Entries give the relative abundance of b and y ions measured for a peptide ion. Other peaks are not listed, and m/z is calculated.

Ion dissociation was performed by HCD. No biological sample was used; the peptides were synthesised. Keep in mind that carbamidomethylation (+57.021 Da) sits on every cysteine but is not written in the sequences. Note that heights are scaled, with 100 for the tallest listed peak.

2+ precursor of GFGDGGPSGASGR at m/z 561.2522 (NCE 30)
(175.12,4) = y1+,(205.10,42) = b2+,(232.14,4) = y2+,(262.12,18) = b3+,(316.16,41) = y7++,(319.17,14) = y3+,(344.67,7) = y8++,(373.18,6) = y9++,(377.15,16) = b4+,(390.21,13) = y4+
(430.70,6) = y10++,(447.23,41) = y5+,(459.21,26) = y11++,(491.19,5) = b6+,(532.74,10) = y12++,(534.26,16) = y6+,(631.32,100) = y7+,(688.34,42) = y8+,(745.36,90) = y9+,(860.39,29) = y10+
(917.41,90) = y11+

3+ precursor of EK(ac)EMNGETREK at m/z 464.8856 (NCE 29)
(147.11,13) = y1+,(267.16,10) = y4++,(300.16,11) = b2+,(360.19,30) = y6++,(417.21,46) = y7++,(429.20,9) = b3+,(432.26,7) = y3+,(482.73,61) = y8++,(533.30,41) = y4+,(547.25,100) = y9++
(560.24,2) = b4+,(632.30,10) = y10++,(662.35,11) = y5+,(719.37,40) = y6+,(833.41,31) = y7+,(964.45,4) = y8+

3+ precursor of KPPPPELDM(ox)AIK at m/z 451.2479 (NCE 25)
(147.11,21) = y1+,(210.63,24) = b4++,(226.15,55) = b2+,(259.16,30) = b5++,(260.20,6) = y2+,(297.15,3) = y5++,(323.21,44) = b3+,(323.68,9) = b6++,(331.23,5) = y3+,(353.69,23) = y6++
(380.22,4) = b7++,(420.26,100) = b4+,(437.74,1) = b8++,(466.74,14) = y8++,(478.27,15) = y4+,(511.25,4) = b9++,(515.27,23) = y9++,(517.31,1) = b5+,(546.77,4) = b10++,(563.79,26) = y10++
(593.30,75) = y5+,(612.32,4) = y11++,(646.36,67) = b6+,(706.38,81) = y6+,(759.44,7) = b7+,(835.42,25) = y7+,(874.47,1) = b8+,(932.48,13) = y8+,(1029.53,1) = y9+,(1092.54,3) = b10+

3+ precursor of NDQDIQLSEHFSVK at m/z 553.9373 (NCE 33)
(147.11,62) = y1+,(230.08,62) = b2+,(246.18,13) = y2+,(309.17,11) = y5++,(333.21,32) = y3+,(358.14,16) = b3+,(373.70,6) = y6++,(417.21,40) = y7++,(473.16,17) = b4+,(473.75,45) = y8++
(480.28,41) = y4+,(537.78,28) = y9++,(586.25,6) = b5+,(594.32,28) = y10++,(617.34,41) = y5+,(651.84,32) = y11++,(715.87,10) = y12++,(746.38,28) = y6+,(773.38,10) = y13++,(833.42,100) = y7+
(946.50,82) = y8+,(1074.56,32) = y9+,(1187.64,12) = y10+,(1302.67,4) = y11+

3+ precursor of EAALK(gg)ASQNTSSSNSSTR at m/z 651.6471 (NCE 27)
(175.12,5) = y1+,(201.09,21) = b2+,(272.12,21) = b3+,(276.17,2) = y2+,(314.18,17) = b5++,(363.20,9) = y3+,(369.67,2) = y7++,(385.21,8) = b4+,(413.19,8) = y8++,(450.23,16) = y4+
(463.71,5) = y9++,(520.73,3) = y10++,(564.27,23) = y5+,(564.79,4) = b10++,(584.76,4) = y11++,(608.30,3) = b11++,(627.35,10) = b5+,(628.28,8) = y12++,(651.31,93) = y6+,(651.82,19) = b12++
(663.80,8) = y13++,(698.38,5) = b6+,(738.34,91) = y7+,(784.87,59) = y14++,(825.37,100) = y8+,(841.41,24) = y15++,(876.93,33) = y16++,(912.45,5) = y17++,(913.47,5) = b8+,(926.42,30) = y9+
(1027.52,3) = b9+,(1040.46,30) = y10+,(1168.52,4) = y11+,(1255.55,7) = y12+,(1326.59,7) = y13+

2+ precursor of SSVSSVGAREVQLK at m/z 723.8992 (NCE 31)
(147.11,43) = y1+,(175.07,22) = b2+,(260.20,48) = y2+,(274.14,17) = b3+,(361.17,17) = b4+,(388.26,13) = y3+,(480.74,4) = b10++,(487.32,13) = y4+,(500.30,9) = y9++,(543.82,9) = y10++
(587.33,48) = y11++,(594.30,9) = b12++,(636.87,39) = y12++,(680.38,13) = y13++,(772.47,13) = y6+,(831.43,9) = b9+,(843.50,13) = y7+,(900.53,100) = y8+,(960.47,22) = b10+,(999.59,35) = y9+
(1059.54,39) = b11+,(1086.63,43) = y10+,(1173.66,78) = y11+,(1187.60,74) = b12+,(1300.69,35) = b13+

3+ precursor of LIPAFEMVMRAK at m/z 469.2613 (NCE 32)
(147.11,8) = y1+,(218.15,4) = y2+,(227.18,30) = b2+,(253.15,2) = y4++,(302.68,3) = y5++,(368.20,5) = y6++,(374.25,12) = y3+,(432.73,7) = y7++,(505.29,53) = y4+,(506.26,33) = y8++
(541.78,32) = y9++,(590.30,100) = y10++,(604.36,48) = y5+,(735.40,71) = y6+,(864.44,55) = y7+,(1011.51,78) = y8+,(1082.55,42) = y9+